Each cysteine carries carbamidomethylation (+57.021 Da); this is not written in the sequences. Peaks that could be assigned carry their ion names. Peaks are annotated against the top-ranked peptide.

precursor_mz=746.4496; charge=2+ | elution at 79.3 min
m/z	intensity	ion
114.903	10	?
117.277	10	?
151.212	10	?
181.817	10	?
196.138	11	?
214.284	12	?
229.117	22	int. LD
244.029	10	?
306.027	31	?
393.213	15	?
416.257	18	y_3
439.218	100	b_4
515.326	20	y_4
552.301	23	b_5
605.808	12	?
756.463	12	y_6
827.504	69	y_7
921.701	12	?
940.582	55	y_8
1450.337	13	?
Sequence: [Gln->pyro-Glu]-QVLDLLAQLVQLR
Assignment confidence: almost certain
PTMs: cyclisation to pyroglutamate on the N-terminus
Mass error: +1.7 ppm
Matched intensity: 67%
Protein match: Huntingtin (HTT, P42858)
Position in protein: 1447-1459
Organism: Homo sapiens
Observed mass: 1490.885 Da

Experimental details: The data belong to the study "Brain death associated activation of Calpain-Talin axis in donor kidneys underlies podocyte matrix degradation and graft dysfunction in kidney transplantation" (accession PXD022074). Species of origin: Homo sapiens. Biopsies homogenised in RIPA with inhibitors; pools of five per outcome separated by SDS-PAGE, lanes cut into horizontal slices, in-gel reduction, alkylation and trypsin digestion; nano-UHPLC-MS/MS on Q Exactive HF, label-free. Recorded for this sample: run type: fraction series; material: kidney cortex biopsy, pooled; fraction: gel slice 03. Proteolysis was carried out with trypsin. Acquisition instrument: Q Exactive HF.